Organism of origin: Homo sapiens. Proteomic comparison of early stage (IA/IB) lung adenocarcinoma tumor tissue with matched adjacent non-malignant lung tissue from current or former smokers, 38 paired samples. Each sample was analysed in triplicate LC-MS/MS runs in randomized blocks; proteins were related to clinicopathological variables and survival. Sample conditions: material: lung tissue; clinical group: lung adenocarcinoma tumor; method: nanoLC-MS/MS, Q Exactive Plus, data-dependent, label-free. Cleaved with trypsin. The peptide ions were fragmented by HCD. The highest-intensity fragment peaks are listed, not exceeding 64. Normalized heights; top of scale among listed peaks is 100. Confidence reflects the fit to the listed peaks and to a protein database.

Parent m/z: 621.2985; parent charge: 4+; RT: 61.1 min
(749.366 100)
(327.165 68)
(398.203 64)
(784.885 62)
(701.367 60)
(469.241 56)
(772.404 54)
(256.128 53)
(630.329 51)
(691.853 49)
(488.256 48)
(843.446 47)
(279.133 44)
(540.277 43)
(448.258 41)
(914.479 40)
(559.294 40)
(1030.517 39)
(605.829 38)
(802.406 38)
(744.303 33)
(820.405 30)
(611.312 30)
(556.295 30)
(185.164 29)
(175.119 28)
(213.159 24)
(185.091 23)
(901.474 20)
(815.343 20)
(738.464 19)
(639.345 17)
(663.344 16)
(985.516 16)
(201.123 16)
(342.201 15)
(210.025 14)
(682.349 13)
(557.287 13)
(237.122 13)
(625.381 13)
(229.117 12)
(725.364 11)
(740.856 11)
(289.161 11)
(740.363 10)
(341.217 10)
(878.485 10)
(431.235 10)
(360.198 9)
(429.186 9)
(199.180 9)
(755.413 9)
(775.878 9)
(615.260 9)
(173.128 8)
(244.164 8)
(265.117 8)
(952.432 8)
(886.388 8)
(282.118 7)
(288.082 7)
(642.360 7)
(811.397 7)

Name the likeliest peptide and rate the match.
GSHFWEVAADGN(deam)VSEPRPLQER, probability 99%

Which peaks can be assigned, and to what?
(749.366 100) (y13^2+)
(327.165 68) (?)
(398.203 64) (?)
(784.885 62) (y14^2+)
(701.367 60) (?)
(469.241 56) (?)
(772.404 54) (?)
(256.128 53) (?)
(630.329 51) (?)
(691.853 49) (y12^2+)
(488.256 48) (?)
(843.446 47) (?)
(279.133 44) (?)
(540.277 43) (?)
(448.258 41) (y7^2+)
(914.479 40) (?)
(559.294 40) (?)
(1030.517 39) (?)
(605.829 38) (y10^2+)
(802.406 38) (?)
(744.303 33) (b6)
(820.405 30) (y15^2+)
(611.312 30) (?)
(556.295 30) (y9^2+)
(185.164 29) (?)
(175.119 28) (y1)
(213.159 24) (?)
(185.091 23) (?)
(901.474 20) (?)
(815.343 20) (?)
(738.464 19) (?)
(639.345 17) (?)
(663.344 16) (y11^2+)
(985.516 16) (?)
(201.123 16) (?)
(342.201 15) (?)
(210.025 14) (?)
(682.349 13) (?)
(557.287 13) (?)
(237.122 13) (?)
(625.381 13) (?)
(229.117 12) (?)
(725.364 11) (?)
(740.856 11) (y13-NH3^2+)
(289.161 11) (?)
(740.363 10) (y13-H2O^2+)
(341.217 10) (?)
(878.485 10) (y7-NH3)
(431.235 10) (?)
(360.198 9) (?)
(429.186 9) (b4)
(199.180 9) (?)
(755.413 9) (?)
(775.878 9) (y14-H2O^2+)
(615.260 9) (b5)
(173.128 8) (?)
(244.164 8) (?)
(265.117 8) (?)
(952.432 8) (?)
(886.388 8) (?)
(282.118 7) (b3)
(288.082 7) (int(DGN(deam)))
(642.360 7) (y5)
(811.397 7) (y15-H2O^2+)